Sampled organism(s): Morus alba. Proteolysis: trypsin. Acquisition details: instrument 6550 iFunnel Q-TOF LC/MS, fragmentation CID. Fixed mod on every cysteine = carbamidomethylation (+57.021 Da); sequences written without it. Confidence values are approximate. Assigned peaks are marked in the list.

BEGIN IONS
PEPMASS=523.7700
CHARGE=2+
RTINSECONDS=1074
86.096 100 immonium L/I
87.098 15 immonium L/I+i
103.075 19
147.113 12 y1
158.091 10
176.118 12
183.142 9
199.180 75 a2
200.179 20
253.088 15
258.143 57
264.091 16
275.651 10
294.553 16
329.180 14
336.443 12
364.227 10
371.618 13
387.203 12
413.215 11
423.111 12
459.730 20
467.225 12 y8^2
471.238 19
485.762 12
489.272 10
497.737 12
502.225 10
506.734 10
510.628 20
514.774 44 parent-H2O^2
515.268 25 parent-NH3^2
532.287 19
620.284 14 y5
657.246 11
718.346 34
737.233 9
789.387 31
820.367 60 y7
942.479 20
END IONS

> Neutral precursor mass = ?
The value is 1045.525 Da, the product of (m/z − 1.00728) and 2.

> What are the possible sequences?
LLAENEETK, very likely

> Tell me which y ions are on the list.
y1, y5, y7 and y8.